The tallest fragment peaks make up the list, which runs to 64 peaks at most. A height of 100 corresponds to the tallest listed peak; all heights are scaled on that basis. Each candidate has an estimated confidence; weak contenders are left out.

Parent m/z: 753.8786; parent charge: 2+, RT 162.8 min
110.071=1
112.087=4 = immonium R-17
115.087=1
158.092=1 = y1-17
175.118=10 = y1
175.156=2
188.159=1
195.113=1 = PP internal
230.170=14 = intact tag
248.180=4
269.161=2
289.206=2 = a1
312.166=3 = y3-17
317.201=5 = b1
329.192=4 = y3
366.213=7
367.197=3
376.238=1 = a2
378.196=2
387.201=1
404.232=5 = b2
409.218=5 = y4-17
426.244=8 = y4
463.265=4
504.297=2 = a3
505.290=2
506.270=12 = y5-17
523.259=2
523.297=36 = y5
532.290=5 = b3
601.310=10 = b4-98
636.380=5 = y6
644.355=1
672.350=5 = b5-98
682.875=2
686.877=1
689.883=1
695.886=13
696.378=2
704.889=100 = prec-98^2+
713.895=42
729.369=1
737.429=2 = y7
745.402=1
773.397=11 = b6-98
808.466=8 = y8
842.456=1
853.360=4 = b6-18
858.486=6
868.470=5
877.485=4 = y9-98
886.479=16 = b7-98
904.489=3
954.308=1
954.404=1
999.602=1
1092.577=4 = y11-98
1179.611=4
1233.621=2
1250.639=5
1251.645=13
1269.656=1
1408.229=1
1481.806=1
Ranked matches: {"(tmt)-SSQS(ph)ATLPPPGR": 0.99}
Modified residues: a TMT 6/10/11-plex tag on the N-terminus and phosphorylation on S4
Cleavages seen: 10 of 11
Protein's organism: Chlamydomonas reinhardtii
Neutral mass: 1505.743 Da
Order not shown by the fragments: P10-G11

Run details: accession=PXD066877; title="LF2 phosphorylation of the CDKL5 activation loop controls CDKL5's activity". The biological material was derived from Chlamydomonas reinhardtii. Experimental condition: method: TMT 6-plex, Q Exactive Plus. The protein sample was treated with trypsin for digestion. Precursor fragmentation: HCD.